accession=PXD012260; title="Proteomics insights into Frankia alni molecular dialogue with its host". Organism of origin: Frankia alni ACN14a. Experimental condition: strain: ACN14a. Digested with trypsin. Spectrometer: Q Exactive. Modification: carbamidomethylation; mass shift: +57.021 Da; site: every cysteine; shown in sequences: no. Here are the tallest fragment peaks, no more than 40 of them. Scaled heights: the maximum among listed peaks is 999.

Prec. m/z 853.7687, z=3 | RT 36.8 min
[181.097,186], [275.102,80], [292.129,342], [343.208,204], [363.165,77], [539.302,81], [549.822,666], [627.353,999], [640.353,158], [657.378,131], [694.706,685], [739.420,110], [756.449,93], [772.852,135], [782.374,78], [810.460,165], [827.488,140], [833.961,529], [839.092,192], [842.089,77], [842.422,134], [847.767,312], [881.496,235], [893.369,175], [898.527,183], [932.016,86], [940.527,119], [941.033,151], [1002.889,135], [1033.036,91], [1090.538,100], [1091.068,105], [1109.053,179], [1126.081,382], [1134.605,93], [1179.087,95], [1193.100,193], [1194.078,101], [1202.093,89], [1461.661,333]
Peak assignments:
mz,ion
549.822,y(11)^2
833.961,y(17)^2
1126.081,y(23)-NH3^2
292.129,b(2)
1461.661,b(14)
847.767,p-H2O^3
881.496,y(9)-NH3
343.208,y(3)
1193.100,b(24)^2
898.527,y(9)
1109.053,b(22)^2
893.369,b(8)
810.460,y(8)-NH3
640.353,y(6)-NH3
941.033,y(19)^2 isotope
827.488,y(8)
772.852,b(15)-H2O^2
657.378,y(6)
940.527,y(19)^2
739.420,y(7)-NH3
1090.538,y(22)-NH3^2
756.449,y(7)
1134.605,y(23)^2
1033.036,y(21)-NH3^2
932.016,y(19)-NH3^2
539.302,y(5)-NH3
275.102,b(2)-NH3
363.165,b(3)
Peptide candidates:
* YQADSDGRPVAVSDTVAAVTGRPAR | 0.90
Theoretical neutral mass: 2558.2837 Da; Explained intensity: 66%; Source protein: Hydroxylase (FRAAL4824, Q0RGC3); Location: 239-263; Species: Frankia alni; Order not shown by the fragments: Y1-Q2, D4-D6, G7-R8, P9-D14, T15-V16, T20-R22, P23-A24